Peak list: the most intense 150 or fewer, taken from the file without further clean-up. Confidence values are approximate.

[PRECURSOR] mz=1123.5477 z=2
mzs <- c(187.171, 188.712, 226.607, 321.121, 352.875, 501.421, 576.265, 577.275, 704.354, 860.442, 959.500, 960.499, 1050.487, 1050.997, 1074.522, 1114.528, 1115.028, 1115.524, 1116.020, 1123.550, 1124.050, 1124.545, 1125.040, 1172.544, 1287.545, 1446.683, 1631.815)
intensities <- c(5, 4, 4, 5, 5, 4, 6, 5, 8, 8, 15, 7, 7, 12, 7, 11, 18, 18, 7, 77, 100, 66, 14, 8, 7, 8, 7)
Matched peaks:
ion	m/z
parent-NH3^2	1115.028
parent-NH3^2+i	1115.524
y9	959.500
y21-NH3^2	1050.997
parent-H2O^2	1114.528
y14	1446.683
b13	1172.544
y8	860.442
y6	704.354
y10	1074.522
parent-NH3^2+2i	1116.020
b22^2	1050.487
y9+i	960.499
y16	1631.815
b14	1287.545
y5	576.265
Possible identities: {"GAEAANTGKGSLDDVGVKAENDK": "90%"}
Modifications: none
Matched intensity: 35%
Cleavages seen: 8 of 22
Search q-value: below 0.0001
Species: Bacillus atrophaeus
Measured neutral mass: 2245.081 Da

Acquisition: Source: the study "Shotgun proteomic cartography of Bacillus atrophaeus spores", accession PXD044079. Sample from Bacillus atrophaeus ATCC 9372. Sample conditions: strain: ATCC 9372; material: spores; extract: SDS-PAGE single band, trypsin digest. For digestion, trypsin was used. Note that the instrument was Q Exactive HF.